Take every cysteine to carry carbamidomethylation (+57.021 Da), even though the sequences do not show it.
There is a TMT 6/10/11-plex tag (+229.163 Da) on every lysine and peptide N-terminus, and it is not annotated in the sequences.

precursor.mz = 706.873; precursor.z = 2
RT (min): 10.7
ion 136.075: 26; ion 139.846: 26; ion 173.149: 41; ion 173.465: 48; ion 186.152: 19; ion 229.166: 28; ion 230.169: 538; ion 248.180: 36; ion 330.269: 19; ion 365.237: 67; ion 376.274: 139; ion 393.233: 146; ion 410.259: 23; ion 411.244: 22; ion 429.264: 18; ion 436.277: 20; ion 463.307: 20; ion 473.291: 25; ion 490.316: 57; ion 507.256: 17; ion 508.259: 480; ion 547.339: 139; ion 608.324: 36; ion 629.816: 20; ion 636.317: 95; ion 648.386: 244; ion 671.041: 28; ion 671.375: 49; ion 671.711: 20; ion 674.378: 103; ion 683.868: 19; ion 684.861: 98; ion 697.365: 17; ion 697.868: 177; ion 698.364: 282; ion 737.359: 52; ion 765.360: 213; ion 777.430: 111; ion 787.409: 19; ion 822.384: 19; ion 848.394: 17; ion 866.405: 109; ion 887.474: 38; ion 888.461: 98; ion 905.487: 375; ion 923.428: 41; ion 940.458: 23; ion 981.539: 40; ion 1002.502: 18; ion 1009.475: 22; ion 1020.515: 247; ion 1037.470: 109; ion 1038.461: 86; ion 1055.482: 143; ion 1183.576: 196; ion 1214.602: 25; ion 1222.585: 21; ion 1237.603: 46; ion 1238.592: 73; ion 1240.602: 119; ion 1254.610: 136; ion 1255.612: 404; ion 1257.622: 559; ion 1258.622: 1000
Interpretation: YDQETGNK
Conf.: near certain, 99%
Could also be: none
PTMs: only the fixed ones
Molecular formula: C55[13C]8H99N13[15N]2O21
Calculated mass: 1411.7349 Da
Intensity explained: 52%
Cleavages seen: 7 of 7
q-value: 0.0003
Source protein: Uncharacterized protein (CTHT_0070380, G0SHK7)
Location: 185-192
Taxon: Chaetomium thermophilum
Residues the ladder does not order: none
Interpreted peaks:
cleaved tag 230.169
b2 508.259
y6 905.487
parent-NH3(2+) 698.364
y7 1020.515
y4 648.386
b4 765.360
parent-H2O(2+) 697.868
b1 393.233
y1 376.274
y3 547.339
y5 777.430
b5 866.405
b7 1037.470
y6-NH3 888.461
b3 636.317
a1 365.237
y2 490.316
a4 737.359
b6 923.428
y6-H2O 887.474
a3 608.324
immonium Y 136.075
y2-NH3 473.291
a7 1009.475
y7-H2O 1002.502
b5-H2O 848.394

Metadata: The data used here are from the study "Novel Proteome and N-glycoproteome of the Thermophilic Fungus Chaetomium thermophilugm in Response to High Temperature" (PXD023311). The origin of the sample is Thermochaetoides thermophila. Sample details: strain: CGMCC 3.17990; material: mycelium; medium: CCM medium; time: 3 days growth; temperature: 30, 50 and 55 °C mixed in one TMT set; fraction: 6. The protease used was trypsin. Fragment spectra were generated by HCD and measured on Q Exactive Plus.